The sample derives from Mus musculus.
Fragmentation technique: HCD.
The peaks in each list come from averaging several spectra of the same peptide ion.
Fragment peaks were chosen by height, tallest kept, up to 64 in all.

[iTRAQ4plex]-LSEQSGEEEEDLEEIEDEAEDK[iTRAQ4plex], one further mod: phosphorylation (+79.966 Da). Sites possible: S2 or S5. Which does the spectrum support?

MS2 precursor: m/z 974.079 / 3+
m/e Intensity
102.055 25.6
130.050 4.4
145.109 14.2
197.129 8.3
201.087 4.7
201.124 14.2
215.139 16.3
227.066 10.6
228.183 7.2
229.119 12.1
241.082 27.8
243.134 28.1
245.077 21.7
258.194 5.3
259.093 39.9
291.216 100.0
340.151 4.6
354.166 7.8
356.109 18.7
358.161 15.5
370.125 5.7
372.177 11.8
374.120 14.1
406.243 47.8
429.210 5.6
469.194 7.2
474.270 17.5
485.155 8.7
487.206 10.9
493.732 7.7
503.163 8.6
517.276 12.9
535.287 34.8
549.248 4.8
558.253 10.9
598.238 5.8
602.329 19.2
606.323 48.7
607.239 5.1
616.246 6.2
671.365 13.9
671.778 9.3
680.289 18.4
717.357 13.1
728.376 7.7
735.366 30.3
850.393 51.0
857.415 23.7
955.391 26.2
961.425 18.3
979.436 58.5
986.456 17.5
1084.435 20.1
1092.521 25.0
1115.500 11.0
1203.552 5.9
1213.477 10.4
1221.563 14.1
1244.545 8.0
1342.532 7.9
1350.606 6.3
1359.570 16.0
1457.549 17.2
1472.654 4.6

With the modification on S5 there is a fit to b3+ at 474.270 and b4+ at 602.329; with it on S2 there is not. The site is S5, that is, [iTRAQ4plex]-LSEQS[Phospho]GEEEEDLEEIEDEAEDK[iTRAQ4plex].

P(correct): 0.99
Peak annotations:
102.055 immonium E
145.109 intact tag
201.087 int(EA)
201.124 int(DL-CO)
215.139 int(LE-CO)
227.066 int(ED-H2O)
229.119 int(DL)
241.082 int(EE-H2O)
243.134 int(LE)
245.077 int(ED)
258.194 b1+
259.093 int(EE)
291.216 y1+
340.151 int(EDL-H2O)
354.166 int(LEE-H2O)
356.109 int(EED-H2O)
358.161 int(EDL)
372.177 int(LEE)
374.120 int(EED)
406.243 y2+
474.270 b3+
487.206 int(EEDL)
503.163 int(EEED)
517.276 y3-H2O+
535.287 y3+
602.329 b4+
606.323 y4+
717.357 y5-H2O+
728.376 b6-H3PO4+
735.366 y5+
850.393 y6+
857.415 b7-H3PO4+
955.391 b7+
961.425 y7-H2O+
979.436 y7+
986.456 b8-H3PO4+
1084.435 b8+
1092.521 y8+
1115.500 b9-H3PO4+
1203.552 y9-H2O+
1213.477 b9+
1221.563 y9+
1244.545 b10-H3PO4+
1342.532 b10+
1350.606 y10+
1359.570 b11-H3PO4+
1457.549 b11+
1472.654 b12-H3PO4+